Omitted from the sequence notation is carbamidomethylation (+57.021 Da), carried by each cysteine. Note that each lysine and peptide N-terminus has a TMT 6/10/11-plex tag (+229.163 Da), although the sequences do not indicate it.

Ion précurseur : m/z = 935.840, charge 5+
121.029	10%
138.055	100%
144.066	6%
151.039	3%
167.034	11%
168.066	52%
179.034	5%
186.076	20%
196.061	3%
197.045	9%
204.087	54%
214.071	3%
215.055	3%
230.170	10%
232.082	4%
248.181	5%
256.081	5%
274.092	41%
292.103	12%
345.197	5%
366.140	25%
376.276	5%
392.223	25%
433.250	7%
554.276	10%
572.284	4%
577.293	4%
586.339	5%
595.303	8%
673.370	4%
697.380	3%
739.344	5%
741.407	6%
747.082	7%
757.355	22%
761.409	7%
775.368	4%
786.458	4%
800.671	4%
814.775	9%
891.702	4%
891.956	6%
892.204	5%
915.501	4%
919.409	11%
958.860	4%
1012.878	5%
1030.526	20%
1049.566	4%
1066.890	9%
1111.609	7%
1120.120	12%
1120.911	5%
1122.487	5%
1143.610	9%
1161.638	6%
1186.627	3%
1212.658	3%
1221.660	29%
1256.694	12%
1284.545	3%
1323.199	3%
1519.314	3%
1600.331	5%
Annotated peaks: HexNAc fragment oxonium 138.055; HexNAc fragment oxonium 144.066; HexNAc-2H2O oxonium 168.066; HexNAc-H2O oxonium 186.076; HexNAc oxonium 204.087; cleaved tag 230.170; NeuAc-H2O oxonium 274.092; NeuAc oxonium 292.103; b1 345.197; HexHexNAc oxonium 366.140; y1 376.276; b3 586.339; b4 673.370; b10^2+ 697.380; Y0^3+ 747.082; b11^2+ 761.409; b5 786.458; Y1^3+ 814.775; b6 915.501; b7 1030.526; Y0^2+ 1120.120; b8 1143.610; Y1^2+ 1221.660; b9 1256.694; Y2^2+ 1323.199
Likeliest peptide: DLQSLEDILHQVENK with an N-glycan of about 2434 Da, composition not settled, taking the precursor as the M+2 isotope peak
Chance of being right: 90%
Could also be: none
Measured neutral mass: 4674.164 Da

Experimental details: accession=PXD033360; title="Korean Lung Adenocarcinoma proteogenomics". Source species: Homo sapiens. Recorded for this sample: material: lung tissue; clinical group: never-smoker lung adenocarcinoma without EGFR or ALK alteration; extract: tryptic peptides, high-pH reversed-phase fraction, global proteome; fraction: 12. The protein sample was treated with trypsin for digestion. Spectra were recorded on Q Exactive using HCD fragmentation.